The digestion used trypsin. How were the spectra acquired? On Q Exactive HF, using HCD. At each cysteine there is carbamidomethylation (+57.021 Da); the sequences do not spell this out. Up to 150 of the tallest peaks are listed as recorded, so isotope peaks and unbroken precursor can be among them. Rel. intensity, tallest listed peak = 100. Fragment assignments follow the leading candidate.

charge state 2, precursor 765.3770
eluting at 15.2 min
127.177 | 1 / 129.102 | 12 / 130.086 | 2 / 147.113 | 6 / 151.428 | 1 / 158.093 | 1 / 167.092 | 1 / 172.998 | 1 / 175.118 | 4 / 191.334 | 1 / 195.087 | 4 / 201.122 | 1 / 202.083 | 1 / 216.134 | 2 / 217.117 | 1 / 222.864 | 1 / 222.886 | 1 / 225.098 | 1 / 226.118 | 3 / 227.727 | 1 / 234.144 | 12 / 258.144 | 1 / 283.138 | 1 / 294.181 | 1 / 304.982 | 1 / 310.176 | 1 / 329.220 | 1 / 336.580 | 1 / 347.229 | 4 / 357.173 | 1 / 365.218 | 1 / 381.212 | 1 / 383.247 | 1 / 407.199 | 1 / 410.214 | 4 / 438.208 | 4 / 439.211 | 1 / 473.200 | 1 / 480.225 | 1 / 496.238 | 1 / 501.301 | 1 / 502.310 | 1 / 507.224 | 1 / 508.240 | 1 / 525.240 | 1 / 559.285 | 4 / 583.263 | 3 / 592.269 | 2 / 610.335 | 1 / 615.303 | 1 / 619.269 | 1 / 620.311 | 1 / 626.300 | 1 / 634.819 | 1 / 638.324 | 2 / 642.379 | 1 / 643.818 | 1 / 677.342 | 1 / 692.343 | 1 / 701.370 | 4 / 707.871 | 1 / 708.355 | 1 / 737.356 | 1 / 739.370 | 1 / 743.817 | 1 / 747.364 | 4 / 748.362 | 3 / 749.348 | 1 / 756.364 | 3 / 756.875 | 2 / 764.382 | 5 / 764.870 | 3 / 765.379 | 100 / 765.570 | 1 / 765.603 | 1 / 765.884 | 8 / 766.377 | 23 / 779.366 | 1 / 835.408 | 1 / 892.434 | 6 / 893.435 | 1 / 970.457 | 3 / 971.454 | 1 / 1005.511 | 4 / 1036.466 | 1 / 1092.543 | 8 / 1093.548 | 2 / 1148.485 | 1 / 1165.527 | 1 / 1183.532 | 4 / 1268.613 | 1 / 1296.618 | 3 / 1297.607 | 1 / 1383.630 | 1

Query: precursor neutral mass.
Neutral mass = 2 × (m/z − 1.00728) = 1528.739 Da.

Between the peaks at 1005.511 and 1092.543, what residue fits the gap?
The step is 87.032; serine (S) has residue mass 87.032 and matches it.

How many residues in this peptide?
It has 15 residues.

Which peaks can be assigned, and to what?
y1-H2O (129.102), y1-NH3 (130.086), y1 (147.113), internal GH-CO (167.092), internal GH (195.087), internal SL (201.122), internal SN (202.083), a2 (216.134), y2-NH3 (217.117), internal HS (225.098), b2-H2O (226.118), y2 (234.144), internal SLG (258.144), b3-H2O (283.138), y3-H2O (329.220), y3 (347.229), a4 (410.214), b4 (438.208), b4 13C (439.211), b5-H2O (507.224), b5 (525.240), b12-H2O(2+) (583.263), b12(2+) (592.269), y12(2+) (615.303), b6-H2O (620.311), y13-H2O(2+) (634.819), b6 (638.324), y13(2+) (643.818), y6 (677.342), y14(2+) (707.871), b8-NH3 (749.348), precursor-H2O(2+) (756.364), precursor-NH3(2+) (756.875), precursor(2+) (765.379), precursor(2+) 13C (765.884), y8 (835.408), y9 (892.434), y9 13C (893.435), y10 (1005.511), b11-H2O (1036.466), y11 (1092.543), y11 13C (1093.548), b12-H2O (1165.527), b12 (1183.532), y13-H2O (1268.613), b13 (1296.618), b14 (1383.630)

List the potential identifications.
DKGHSLGASNSEISK - 99%

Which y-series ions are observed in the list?
y1, y2, y3, y6, y8, y9, y10, y11, y12, y13 and y14.

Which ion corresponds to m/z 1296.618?
Ion: b13. m/z: 1296.618. Corresponds to the first 13 residues (DKGHSLGASNSEI), charge 1+.

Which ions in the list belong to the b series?
b4, b5, b6, b12, b13 and b14.